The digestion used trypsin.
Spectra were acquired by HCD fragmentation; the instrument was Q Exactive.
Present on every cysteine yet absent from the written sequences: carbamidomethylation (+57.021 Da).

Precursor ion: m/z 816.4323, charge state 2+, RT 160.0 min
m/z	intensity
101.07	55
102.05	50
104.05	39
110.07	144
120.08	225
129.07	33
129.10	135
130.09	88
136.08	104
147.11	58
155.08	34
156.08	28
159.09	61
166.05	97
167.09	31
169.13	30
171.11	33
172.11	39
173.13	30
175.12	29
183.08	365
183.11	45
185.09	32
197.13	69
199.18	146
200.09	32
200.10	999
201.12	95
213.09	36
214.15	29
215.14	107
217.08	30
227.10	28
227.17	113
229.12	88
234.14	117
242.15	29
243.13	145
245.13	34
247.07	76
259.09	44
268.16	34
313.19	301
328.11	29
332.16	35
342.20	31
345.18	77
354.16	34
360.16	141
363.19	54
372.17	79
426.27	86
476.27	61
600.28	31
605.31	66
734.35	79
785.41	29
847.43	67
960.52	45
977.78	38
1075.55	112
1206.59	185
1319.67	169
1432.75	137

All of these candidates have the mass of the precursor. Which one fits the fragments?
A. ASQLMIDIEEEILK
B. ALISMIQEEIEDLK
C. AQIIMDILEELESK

Answer: C (AQIIMDILEELESK). Matched b and y ions stand at 1 for A, 1 for B and 16 for C.

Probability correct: 99%
Assigned peaks: b2 200.10 | b2-17 183.08 | b3 313.19 | y10 1206.59 | y11 1319.67 | internal II-28 199.18 | internal LE 243.13 | internal IMD 360.16 | y12 1432.75 | y1-18 129.10 | y2 234.14 | internal II 227.17 | y9 1075.55 | internal LE-28 215.14 | internal DI-28 201.12 | y1-17 130.09 | internal DI 229.12 | b4 426.27 | y6 734.35 | internal LEE 372.17 | y3-18 345.18 | internal MD 247.07 | y7 847.43 | y5 605.31 | y4 476.27 | y1 147.11 | imm. Q 101.07 | y3 363.19 | imm. E 102.05 | y8 960.52 | internal EE 259.09 | imm. M 104.05 | a2 172.11 | internal IM 245.13 | internal LEE-18 354.16 | internal DIL 342.20 | internal ES 217.08 | b7 785.41 | internal QI-28 214.15 | internal QI 242.15